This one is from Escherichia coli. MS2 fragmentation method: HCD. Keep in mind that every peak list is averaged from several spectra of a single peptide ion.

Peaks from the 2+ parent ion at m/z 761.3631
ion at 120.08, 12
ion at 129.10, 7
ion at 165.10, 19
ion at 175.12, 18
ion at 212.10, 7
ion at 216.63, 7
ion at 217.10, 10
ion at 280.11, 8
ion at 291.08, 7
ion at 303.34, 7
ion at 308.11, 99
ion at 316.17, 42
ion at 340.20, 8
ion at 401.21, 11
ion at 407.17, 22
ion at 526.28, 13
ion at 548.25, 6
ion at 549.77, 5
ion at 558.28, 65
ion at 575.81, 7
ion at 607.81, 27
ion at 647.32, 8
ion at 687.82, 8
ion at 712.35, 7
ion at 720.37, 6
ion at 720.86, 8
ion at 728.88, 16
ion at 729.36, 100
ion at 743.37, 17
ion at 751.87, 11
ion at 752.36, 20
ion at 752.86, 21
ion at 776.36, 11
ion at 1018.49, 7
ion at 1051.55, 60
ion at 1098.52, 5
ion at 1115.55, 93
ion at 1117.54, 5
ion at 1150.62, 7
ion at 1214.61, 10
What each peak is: 120.08 [immonium F], 175.12 [y1+], 212.10 [internal PN], 280.11 [a2+], 308.11 [b2+], 340.20 [internal PNK], 401.21 [y3+], 407.17 [b3+], 526.28 [y9-CH4SO++], 548.25 [y4+], 549.77 [y9-NH3++], 558.28 [y9++], 575.81 [y10-CH4SO++], 607.81 [y10++], 647.32 [y5+], 687.82 [y11++], 712.35 [y6-CH4SO+], 729.36 [p-CH4SO++], 752.36 [p-H2O++], 752.86 [p-NH3++], 776.36 [y6+], 1018.49 [y8+], 1051.55 [y9-CH4SO+], 1098.52 [y9-NH3+], 1115.55 [y9+], 1150.62 [y10-CH4SO+], 1214.61 [y10+]
Likeliest peptide: FC[+57.0215]VPNKEVM[+15.9949]PER
Reliability: secure, 99%
Modified residues: carbamidomethylation on C2 and oxidation on M9
Elemental formula: C65H104N18O20S2
Calculated monoisotopic mass: 1520.7116 Da
Backbone bonds with an ion: 9 of 11
From protein: S-ribosylhomocysteine lyase (luxS, P45578)
Organism: Escherichia coli
Stretches of unproven order: N5-K6, P10-E11